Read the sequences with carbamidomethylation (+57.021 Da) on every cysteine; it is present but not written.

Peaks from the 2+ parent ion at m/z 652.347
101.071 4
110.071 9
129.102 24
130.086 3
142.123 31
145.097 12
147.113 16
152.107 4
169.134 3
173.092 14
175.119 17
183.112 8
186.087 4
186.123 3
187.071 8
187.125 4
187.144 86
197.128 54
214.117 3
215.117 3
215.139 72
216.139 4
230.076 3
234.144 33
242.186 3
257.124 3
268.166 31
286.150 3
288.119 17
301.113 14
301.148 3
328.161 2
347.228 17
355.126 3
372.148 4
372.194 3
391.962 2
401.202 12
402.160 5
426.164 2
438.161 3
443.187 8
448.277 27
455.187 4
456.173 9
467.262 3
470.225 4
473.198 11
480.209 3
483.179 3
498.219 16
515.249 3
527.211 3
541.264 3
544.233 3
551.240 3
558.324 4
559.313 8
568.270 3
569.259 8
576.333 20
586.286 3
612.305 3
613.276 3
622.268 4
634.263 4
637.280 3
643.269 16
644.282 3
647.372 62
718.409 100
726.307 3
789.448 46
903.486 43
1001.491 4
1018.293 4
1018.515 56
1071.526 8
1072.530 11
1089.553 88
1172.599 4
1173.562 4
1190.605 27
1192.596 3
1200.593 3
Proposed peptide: ITADNAAAQTLSK 99%
Modifications: none
Elemental formula: C54H94N16O21
Theoretical neutral mass: 1302.6779 Da
Intensity explained: 81%
Bonds covered: 12 of 12
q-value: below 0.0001
Residues the ladder does not order: none
Marked peaks: 147.113 is y_1 +K | 234.144 is y_2 +S | 347.228 is y_3 +L | 448.277 is y_4 +T | 576.333 is y_5 +Q | 647.372 is y_6 +A | 718.409 is y_7 +A | 789.448 is y_8 +A | 903.486 is y_9 +N | 1018.515 is y_10 +D | 1089.553 is y_11 +A | 1190.605 is y_12 +T | 215.139 is b_2 +IT | 401.202 is b_4 +AD | 515.249 is b_5 +N | 586.286 is b_6 +A | 129.102 is y_1-H2O | 130.086 is y_1-NH3 | 558.324 is y_5-H2O | 559.313 is y_5-NH3 | 1001.491 is y_10-NH3 | 1072.530 is y_11-NH3 | 1172.599 is y_12-H2O | 197.128 is b_2-H2O | 268.166 is b_3-H2O | 498.219 is b_5-NH3 | 568.270 is b_6-H2O | 569.259 is b_6-NH3 | 187.144 is a_2 | 145.097 is int(TA-CO) | 173.092 is int(TA) | 186.087 is int(NA) | 187.071 is int(AD) | 214.117 is int(AAA) | 230.076 is int(DN) | 257.124 is int(NAA) | 288.119 is int(TAD) | 301.113 is int(ADN) | 328.161 is int(NAAA) | 372.148 is int(ADNA) | 402.160 is int(TADN) | 101.071 is Imm-Q

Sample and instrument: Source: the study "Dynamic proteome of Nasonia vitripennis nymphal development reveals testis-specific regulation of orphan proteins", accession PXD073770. The sample was sourced from Nasonia vitripennis. Protease used: trypsin. Recorded on Q Exactive HF.